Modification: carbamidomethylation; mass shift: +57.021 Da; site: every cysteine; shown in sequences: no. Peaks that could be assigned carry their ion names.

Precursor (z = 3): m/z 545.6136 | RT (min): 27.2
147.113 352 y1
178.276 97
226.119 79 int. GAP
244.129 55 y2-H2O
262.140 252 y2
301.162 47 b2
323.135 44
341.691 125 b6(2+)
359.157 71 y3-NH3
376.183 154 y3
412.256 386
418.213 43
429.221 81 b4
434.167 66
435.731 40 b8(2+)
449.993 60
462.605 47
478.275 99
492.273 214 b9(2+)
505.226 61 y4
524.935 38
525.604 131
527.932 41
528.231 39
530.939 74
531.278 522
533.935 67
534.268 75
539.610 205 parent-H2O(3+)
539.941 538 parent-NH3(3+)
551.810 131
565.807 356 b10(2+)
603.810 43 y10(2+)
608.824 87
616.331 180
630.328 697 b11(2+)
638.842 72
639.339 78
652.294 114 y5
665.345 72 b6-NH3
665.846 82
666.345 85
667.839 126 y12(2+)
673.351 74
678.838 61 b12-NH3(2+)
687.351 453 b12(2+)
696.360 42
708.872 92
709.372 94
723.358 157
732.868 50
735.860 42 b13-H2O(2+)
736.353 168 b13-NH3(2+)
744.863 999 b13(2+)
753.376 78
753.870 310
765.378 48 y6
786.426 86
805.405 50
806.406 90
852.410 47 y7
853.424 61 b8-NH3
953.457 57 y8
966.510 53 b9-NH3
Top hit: [Carbamyl]-TRGAPRTSLFENDK - medium, 80%
Neutral mass: 1633.819 Da

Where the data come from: Organisms in this study: Homo sapiens and Mus musculus. Digested with trypsin. Setup: Orbitrap Fusion Lumos, HCD.